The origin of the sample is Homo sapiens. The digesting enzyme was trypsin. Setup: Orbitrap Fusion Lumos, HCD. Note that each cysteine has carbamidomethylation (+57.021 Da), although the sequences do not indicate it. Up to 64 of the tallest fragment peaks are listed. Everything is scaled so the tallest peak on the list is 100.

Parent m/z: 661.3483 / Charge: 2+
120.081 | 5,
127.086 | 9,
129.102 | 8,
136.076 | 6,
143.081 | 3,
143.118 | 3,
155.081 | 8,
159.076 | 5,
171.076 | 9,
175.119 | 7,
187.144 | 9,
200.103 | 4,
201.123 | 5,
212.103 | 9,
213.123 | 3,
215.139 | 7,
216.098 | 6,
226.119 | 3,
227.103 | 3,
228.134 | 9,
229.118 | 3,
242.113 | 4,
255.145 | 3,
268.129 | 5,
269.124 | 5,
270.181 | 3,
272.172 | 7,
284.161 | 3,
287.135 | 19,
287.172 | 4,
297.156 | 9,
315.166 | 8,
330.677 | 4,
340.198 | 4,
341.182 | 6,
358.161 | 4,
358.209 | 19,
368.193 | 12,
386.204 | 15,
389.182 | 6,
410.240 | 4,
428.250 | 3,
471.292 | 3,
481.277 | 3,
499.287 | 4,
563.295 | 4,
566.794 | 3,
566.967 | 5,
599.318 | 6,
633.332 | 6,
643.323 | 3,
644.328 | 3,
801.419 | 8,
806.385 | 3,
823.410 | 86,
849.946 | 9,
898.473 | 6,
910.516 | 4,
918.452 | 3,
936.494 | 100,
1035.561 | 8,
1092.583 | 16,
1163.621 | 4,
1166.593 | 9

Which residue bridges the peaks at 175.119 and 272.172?
The step is 97.053; proline (P) has residue mass 97.053 and matches it.

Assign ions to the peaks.
175.119: y1 +R
272.172: y2 +P
563.295: y4 +YQ
823.410: y6 +YP
936.494: y7 +I
1035.561: y8 +V
1092.583: y9 +G
1163.621: y10 +A
159.076: b2 +AS
287.135: b4 +AG
386.204: b5 +V
499.287: b6 +I
255.145: y2-17
643.323: y5-17
806.385: y6-17
212.103: b3-18
269.124: b4-18
368.193: b5-18
481.277: b6-18
358.209: a5
471.292: a6
216.098: int(SAG)
226.119: int(QP)
228.134: int(AGV)
270.181: int(GVI)
315.166: int(SAGV)
389.182: int(PYQ)
136.076: imm. Y

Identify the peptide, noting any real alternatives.
ASAGVIYPYQPR [99%]